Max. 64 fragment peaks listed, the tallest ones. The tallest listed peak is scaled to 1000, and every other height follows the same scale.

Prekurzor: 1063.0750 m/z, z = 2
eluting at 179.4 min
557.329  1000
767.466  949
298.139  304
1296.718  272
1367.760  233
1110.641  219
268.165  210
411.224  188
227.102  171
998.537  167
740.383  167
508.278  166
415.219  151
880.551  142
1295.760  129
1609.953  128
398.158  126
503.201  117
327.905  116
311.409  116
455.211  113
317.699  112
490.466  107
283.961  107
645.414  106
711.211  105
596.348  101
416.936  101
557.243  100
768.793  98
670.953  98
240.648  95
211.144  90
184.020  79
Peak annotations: 557.329: y5; 767.466: y7 +PL; 880.551: y8 +I; 1110.641: y10 +TE; 1296.718: y11 +W; 1367.760: y12 +A; 415.219: b4; 268.165: b3-H2O; 740.383: b7-H2O; 211.144: int IP; 227.102: int PE; 298.139: int PEA; 411.224: int LPEA; 508.278: int PLPEA
Candidates:
1. ATLEETLAWTEIPLPEALK 90%
PTMs: none
Molecular formula: C98H157N21O31
Theoretical neutral mass: 2124.1354 Da
Error: +0.0 ppm
Share of listed intensity explained: 66%
Bond coverage: 7 of 18
Protein match: Uncharacterized protein (CT1304, Q8KCV6)
Residues: 2-20
Organism: Chlorobaculum tepidum
Precursor neutral mass: 2124.135 Da
Order not shown by the fragments: A1-E4, E5-L7, T10-E11, P13-L14, P15-K19

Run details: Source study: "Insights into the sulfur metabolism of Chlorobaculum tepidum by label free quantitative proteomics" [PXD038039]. The sample was sourced from Chlorobaculum tepidum TLS. Lysis in S-TRAP buffer, TCEP/IAA, S-TRAP digestion, C18 desalting; nanoLC (C18, 45 min gradient for globules, 180 min for cells) on Orbitrap Fusion Lumos, DDA, HCD. Sample conditions: material: whole cell lysate; time: 20 hours post incubation. Protein digestion was performed with trypsin. The fragments were produced by HCD.